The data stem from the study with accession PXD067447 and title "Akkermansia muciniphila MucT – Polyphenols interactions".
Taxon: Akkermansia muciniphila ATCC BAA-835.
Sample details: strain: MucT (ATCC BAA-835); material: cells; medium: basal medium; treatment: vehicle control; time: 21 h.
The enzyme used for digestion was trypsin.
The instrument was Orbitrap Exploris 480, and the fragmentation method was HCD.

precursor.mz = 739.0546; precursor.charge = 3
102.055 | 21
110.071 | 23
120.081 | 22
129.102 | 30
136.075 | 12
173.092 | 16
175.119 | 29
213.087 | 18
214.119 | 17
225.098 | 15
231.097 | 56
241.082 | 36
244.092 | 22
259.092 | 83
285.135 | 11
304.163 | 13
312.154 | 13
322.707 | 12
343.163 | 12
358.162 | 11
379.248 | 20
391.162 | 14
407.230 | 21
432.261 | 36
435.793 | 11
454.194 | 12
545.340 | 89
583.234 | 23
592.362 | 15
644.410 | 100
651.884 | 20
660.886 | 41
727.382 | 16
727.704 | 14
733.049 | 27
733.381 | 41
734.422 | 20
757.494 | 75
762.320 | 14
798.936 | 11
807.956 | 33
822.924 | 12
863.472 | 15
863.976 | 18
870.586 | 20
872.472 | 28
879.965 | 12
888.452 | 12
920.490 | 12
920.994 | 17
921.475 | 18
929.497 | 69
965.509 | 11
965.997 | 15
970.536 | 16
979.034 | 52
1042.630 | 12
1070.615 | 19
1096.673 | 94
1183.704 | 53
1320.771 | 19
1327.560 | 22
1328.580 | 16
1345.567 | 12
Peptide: EEVNEFFHSPEILVIKER (confident, 99%)
Elemental formula: C101H155N25O31; Theoretical neutral mass: 2214.1321 Da; Mass error: +4.5 ppm; Share of listed intensity explained: 82%; Bond coverage: 15 of 17; From protein: Class II aldolase/adducin family protein (Amuc_1829, B2UN36); Position in protein: 27-44
Peak labels: {"644.410": "y5", "1096.673": "y9", "545.340": "y4", "259.092": "b2", "757.494": "y6", "929.497": "y15^2", "231.097": "a2", "1183.704": "y10", "979.034": "y16^2", "733.381": "prec-17^3", "660.886": "y11^2", "432.261": "y3", "241.082": "b2-18", "807.956": "y13^2", "175.119": "y1", "872.472": "y14^2", "733.049": "prec-18^3", "110.071": "H immonium", "583.234": "b5-18", "120.081": "F immonium", "244.092": "int NE", "1327.560": "b11-18", "102.055": "a1", "379.248": "y6^2", "651.884": "y11-18^2", "870.586": "y7", "734.422": "y12^2", "1320.771": "y11", "863.976": "y14-18^2 isotope", "214.119": "int VN", "920.994": "y15-17^2", "592.362": "y10^2", "225.098": "int HS", "863.472": "y14-18^2", "391.162": "int NEF", "304.163": "y2", "920.490": "y15-18^2", "343.163": "int EVN", "322.707": "y5^2", "1345.567": "b11", "454.194": "b4-18", "285.135": "int FH", "358.162": "b3", "435.793": "y7^2"}